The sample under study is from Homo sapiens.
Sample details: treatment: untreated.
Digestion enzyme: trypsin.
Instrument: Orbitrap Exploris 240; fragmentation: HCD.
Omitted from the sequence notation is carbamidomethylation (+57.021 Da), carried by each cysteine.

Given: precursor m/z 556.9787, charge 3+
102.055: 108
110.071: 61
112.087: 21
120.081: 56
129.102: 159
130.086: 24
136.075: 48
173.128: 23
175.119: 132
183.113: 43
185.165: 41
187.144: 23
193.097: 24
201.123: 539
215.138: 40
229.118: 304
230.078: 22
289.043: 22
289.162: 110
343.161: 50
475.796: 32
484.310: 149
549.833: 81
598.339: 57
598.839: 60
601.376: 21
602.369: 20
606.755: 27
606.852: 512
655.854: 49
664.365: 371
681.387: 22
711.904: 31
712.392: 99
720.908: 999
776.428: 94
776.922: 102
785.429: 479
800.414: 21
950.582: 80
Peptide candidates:
* VELDNMPLRGKQLR 99%
Theoretical neutral mass: 1667.9141 Da
Precursor mass error: +0.1 ppm
Species: Homo sapiens
Residues the ladder does not order: P7-R9, G10-L13
Peak labels: 175.119 y1; 601.376 y5; 484.310 y8^2+; 549.833 y9^2+; 606.852 y10^2+; 664.365 y11^2+; 720.908 y12^2+; 785.429 y13^2+; 229.118 b2; 950.582 y8-17; 475.796 y8-17^2+; 598.339 y10-17^2+; 655.854 y11-17^2+; 711.904 y12-18^2+; 712.392 y12-17^2+; 776.428 y13-18^2+; 776.922 y13-17^2+; 201.123 a2; 230.078 DN internal; 343.161 LDN internal; 102.055 E immonium; 112.087 R-17 immonium; 598.839 y10-17^2+ M+1